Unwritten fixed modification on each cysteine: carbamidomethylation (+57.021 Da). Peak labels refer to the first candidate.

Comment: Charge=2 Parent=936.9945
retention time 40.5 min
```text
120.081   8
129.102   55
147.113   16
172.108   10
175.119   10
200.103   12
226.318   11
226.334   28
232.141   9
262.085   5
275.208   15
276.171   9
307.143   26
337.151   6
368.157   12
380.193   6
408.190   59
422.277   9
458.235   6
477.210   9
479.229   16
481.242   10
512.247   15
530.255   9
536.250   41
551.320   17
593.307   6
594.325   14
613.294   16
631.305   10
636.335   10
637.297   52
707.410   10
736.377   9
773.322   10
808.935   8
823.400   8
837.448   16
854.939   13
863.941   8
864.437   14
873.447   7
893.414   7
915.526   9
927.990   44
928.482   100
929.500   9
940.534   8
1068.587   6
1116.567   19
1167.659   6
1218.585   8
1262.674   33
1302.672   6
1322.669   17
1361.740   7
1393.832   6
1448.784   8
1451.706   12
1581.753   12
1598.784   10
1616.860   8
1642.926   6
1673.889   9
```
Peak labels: {"120.08": "F immonium", "129.10": "y(1)-H2O", "147.11": "y(1)", "172.11": "a(2)", "200.10": "b(2)", "275.21": "y(2)", "276.17": "internal-FK", "337.15": "b(4)-NH3", "408.19": "b(5)-NH3", "422.28": "y(3)", "512.25": "b(6)", "551.32": "y(4)", "593.31": "b(7)-H2O", "808.94": "y(14)++", "837.45": "y(15)++", "854.94": "b(16)-H2O++", "863.94": "b(16)++", "864.44": "b(16)++ M+1", "927.99": "prec-H2O++", "928.48": "prec-NH3++", "1262.67": "y(10)", "1322.67": "b(13)", "1361.74": "y(11)", "1448.78": "y(12)", "1451.71": "b(14)", "1581.75": "b(15)-NH3", "1598.78": "b(15)", "1616.86": "y(14)", "1673.89": "y(15)"}
Leading candidate: QAGPASVPLRTEDEFKK
Reliability: 99%
Calculated monoisotopic mass: 1871.9741 Da
Explained intensity: 56%
Backbone bonds with an ion: 9 of 16
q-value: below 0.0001
Source protein: Protein disulfide-isomerase A3 (Pdia3, P11598)
Organism: Rattus norvegicus
Observed mass: 1871.974 Da
Order taken from the database: Q1-A2, P4-A5, P8-D13

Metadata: This one is from Rattus norvegicus. The protease used was trypsin. The instrument was Orbitrap Exploris 480.